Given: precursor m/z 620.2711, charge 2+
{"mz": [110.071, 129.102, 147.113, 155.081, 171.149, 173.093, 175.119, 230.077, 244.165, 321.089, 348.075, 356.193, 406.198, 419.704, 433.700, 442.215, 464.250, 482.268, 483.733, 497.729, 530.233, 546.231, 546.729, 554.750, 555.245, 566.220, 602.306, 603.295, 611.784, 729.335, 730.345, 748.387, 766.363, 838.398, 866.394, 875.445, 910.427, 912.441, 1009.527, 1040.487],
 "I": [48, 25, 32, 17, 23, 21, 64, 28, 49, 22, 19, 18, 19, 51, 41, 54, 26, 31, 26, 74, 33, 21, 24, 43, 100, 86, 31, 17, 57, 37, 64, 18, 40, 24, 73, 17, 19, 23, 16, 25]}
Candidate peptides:
1) EAEGSPTEYEK, probability 0.90
Calculated mass: 1238.5303 Da | Matched intensity: 9% | Bonds covered: 3 of 10 | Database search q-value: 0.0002 | Stretches of unproven order: E1-E3, G4-S5, P6-E10
What each peak is:
129.102,y1-H2O
147.113,y1
173.093,a2
766.363,y6
910.427,y8

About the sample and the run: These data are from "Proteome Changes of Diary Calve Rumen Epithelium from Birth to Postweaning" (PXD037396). The sample under study is from Bos taurus. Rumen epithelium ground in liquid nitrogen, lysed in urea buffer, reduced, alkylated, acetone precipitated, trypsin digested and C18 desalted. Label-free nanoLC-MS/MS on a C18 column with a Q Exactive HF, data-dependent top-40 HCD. Sample details: strain: Holstein; material: rumen epithelium. Proteolytic enzyme: trypsin. Acquisition: HCD on Q Exactive HF.